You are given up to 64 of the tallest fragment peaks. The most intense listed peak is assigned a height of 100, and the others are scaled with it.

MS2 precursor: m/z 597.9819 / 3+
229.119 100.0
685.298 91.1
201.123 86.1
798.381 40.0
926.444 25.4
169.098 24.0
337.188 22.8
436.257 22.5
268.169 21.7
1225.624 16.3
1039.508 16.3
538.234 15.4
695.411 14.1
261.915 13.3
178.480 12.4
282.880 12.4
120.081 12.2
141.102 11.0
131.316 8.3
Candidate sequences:
* DLAPAVSVLQLFC[Carbamidomethyl]GSSK, probability 90%
Modifications: carbamidomethylation on C13 | Chemical formula: C79H130N20O25S | Calculated monoisotopic mass: 1790.9237 Da | Precursor mass error: +0.1 ppm | Backbone bonds with an ion: 6 of 16
Fragment matches: 120.081 imm(F) | 141.102 AP-CO internal | 169.098 AP internal | 201.123 a2 | 229.119 b2 | 538.234 y5 | 685.298 y6 | 798.381 y7 | 926.444 y8 | 1225.624 y11

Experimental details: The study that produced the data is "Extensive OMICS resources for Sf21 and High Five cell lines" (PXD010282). The study's record names Spodoptera frugiperda and Trichoplusia ni. Sample details: strain: High Five; material: cells; extract: tryptic peptides, high pH reversed-phase prefractionated; method: MaxQuant Andromeda peak list, HCD FTMS. Proteins were cut into peptides with trypsin. Peaks come from MaxQuant's processed lists, in which most multiply charged fragments are given as 1+.